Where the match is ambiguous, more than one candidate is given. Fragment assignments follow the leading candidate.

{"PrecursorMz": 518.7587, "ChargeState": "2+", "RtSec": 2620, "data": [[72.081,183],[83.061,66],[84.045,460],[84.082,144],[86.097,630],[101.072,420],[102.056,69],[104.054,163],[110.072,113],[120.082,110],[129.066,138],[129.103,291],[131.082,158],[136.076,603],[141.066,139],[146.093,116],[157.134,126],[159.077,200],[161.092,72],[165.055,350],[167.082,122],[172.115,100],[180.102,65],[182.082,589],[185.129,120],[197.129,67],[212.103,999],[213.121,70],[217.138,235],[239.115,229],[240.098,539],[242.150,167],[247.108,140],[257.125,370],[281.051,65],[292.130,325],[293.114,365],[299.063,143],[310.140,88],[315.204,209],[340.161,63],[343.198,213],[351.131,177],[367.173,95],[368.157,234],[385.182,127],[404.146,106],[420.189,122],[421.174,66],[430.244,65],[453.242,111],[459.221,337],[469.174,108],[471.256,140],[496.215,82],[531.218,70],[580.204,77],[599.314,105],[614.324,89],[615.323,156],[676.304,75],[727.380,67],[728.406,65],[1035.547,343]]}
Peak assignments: 84.045 [imm Q-NH3]; 86.097 [imm L/I]; 101.072 [imm Q]; 131.082 [a2]; 136.076 [imm Y]; 141.066 [b2-H2O]; 159.077 [b2]; 182.082 [y1]; 212.103 [b3-H2O]; 292.130 [y2-H2O]; 293.114 [y2-NH3]; 310.140 [y2]; 315.204 [a4]; 343.198 [b4]; 385.182 [internal QQQ]; 420.189 [y3-H2O]; 421.174 [y3-NH3]; 453.242 [b5-H2O]; 471.256 [b5]; 599.314 [b6]; 727.380 [b7]
Call: ASALQQQQY
Match confidence: 0.99
Other possibilities: -
PTMs: none
Calculated mass: 1035.4985 Da
Precursor mass error: +4.2 ppm
Share of listed intensity explained: 48%
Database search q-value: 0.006
From protein: Leukocyte receptor cluster member 8 (LENG8, Q96PV6)
Location: 78-86
Measured neutral mass: 1035.503 Da
Residues whose order the peaks leave open: A1-S2, A3-L4

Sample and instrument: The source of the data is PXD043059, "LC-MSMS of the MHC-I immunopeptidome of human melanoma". Organism(s): Homo sapiens. Conditions of this sample: extract: MHC class I immunoprecipitated peptides. Was there a digestion step? No, the peptides were measured without protease treatment. The mass spectrometer was orbitrap.